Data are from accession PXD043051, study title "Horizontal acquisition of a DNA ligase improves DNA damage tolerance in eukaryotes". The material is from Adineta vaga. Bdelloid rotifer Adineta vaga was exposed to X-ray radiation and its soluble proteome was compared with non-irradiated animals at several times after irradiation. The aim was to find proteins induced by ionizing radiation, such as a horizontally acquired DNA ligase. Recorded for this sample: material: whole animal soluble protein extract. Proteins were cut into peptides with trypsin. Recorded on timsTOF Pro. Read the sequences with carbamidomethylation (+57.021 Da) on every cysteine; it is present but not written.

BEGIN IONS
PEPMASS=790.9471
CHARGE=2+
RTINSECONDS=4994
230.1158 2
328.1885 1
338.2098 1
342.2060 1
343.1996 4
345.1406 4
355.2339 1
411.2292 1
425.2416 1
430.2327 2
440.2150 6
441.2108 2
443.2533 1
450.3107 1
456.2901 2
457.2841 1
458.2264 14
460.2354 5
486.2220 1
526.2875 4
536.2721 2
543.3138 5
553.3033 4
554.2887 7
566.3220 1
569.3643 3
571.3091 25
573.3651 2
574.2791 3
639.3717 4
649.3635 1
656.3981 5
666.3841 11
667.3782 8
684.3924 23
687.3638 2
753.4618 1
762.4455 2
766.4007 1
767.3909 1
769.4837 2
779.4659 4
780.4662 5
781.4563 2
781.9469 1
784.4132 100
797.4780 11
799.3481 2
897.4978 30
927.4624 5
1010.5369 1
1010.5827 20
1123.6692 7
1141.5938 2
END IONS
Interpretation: LDTQLLIPLNPMGR
Probability: 50%
Other possibilities: LDTQLLLPLNPMGR (50%)
The sequence fits with Ile and with Leu.
Fragment assignments for the first candidate: y7 at 784.4132 | y8 at 897.4978 | b5 at 571.3091 | b6 at 684.3924 | y9 at 1010.5827 | b4 at 458.2264 | b7 at 797.4780 | b6-H2O at 666.3841 | y10 at 1123.6692 | b5-NH3 at 554.2887 | b4-H2O at 440.2150 | y4 at 460.2354 | a5 at 543.3138 | a6 at 656.3981 | b7-H2O at 779.4659 | b5-H2O at 553.3033 | TQL internal at 343.1996 | DTQ internal at 345.1406 | y5 at 574.2791 | TQ internal at 230.1158 | y6 at 687.3638 | a4 at 430.2327 | a7 at 769.4837 | y7-NH3 at 767.3909 | prec-H2O++ at 781.9469 | QLL internal at 355.2339